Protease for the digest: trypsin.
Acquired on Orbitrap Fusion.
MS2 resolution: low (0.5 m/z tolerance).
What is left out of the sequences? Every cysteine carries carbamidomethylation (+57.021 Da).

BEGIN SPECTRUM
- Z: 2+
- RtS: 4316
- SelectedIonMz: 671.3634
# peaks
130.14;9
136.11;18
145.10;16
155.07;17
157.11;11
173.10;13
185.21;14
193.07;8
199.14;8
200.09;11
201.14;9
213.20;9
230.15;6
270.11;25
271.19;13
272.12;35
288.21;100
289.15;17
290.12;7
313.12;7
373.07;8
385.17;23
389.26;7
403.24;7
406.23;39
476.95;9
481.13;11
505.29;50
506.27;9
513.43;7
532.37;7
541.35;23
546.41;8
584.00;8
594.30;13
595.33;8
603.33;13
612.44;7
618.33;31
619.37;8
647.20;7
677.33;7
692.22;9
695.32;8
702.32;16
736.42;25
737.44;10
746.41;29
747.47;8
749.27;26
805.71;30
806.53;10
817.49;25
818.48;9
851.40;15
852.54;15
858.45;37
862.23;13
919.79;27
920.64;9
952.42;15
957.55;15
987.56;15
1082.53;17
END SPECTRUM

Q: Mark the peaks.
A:
546.41  y_6
603.33  y_7 +G
702.32  y_8 +V
858.45  y_10 +GV
957.55  y_11 +V
173.10  b_2 +DG
272.12  b_3 +V
385.17  b_4 +L
541.35  b_6 +VG
155.07  b_2-H2O
145.10  a_2
513.43  a_6
612.44  a_7

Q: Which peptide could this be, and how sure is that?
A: DGVLVGVVGGGMPGK
Confidence: high, 99%

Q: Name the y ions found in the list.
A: y6, y7, y8, y10 and y11.